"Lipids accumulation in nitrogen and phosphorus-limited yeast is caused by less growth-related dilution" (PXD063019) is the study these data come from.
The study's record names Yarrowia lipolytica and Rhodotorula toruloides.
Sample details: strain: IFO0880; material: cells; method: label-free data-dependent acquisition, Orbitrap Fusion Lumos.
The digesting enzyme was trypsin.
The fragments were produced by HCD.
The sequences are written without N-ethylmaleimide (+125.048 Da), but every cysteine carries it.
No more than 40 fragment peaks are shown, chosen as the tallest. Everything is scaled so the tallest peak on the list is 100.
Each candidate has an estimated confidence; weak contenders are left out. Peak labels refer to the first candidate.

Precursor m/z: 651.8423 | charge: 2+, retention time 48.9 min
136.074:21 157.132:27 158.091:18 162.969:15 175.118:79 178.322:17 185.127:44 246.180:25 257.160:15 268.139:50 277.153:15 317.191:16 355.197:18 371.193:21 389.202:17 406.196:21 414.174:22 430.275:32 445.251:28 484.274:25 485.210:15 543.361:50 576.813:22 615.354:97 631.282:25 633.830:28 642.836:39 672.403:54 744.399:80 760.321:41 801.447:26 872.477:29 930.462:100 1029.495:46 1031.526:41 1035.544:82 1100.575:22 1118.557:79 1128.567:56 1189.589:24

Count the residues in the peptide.
Residues: 11.

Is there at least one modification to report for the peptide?
Yes, it has cyclisation to pyroglutamate on the N-terminus.

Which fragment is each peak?
| m/z | ion |
|---|---|
| 175.12 | y1+ |
| 430.28 | y4+ |
| 543.36 | y5+ |
| 672.40 | y6+ |
| 801.45 | y7+ |
| 872.48 | y8+ |
| 1035.54 | y9+ |
| 268.14 | b2+ |
| 631.28 | b5+ |
| 760.32 | b6+ |
| 1029.50 | b9+ |
| 1128.57 | b10+ |
| 158.09 | y1-NH3+ |
| 257.16 | y2-NH3+ |
| 414.17 | b3-NH3+ |
| 485.21 | b4-NH3+ |
| 1100.58 | a10+ |
| 642.84 | precursor-H2O++ |
| 136.07 | Y immonium |

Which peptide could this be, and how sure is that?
{"(pyro)-QRYAEEIGVVR": "high, 99%"}

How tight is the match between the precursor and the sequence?
The theoretical value, m/z 651.8437, yields a relative error of -2.1 ppm.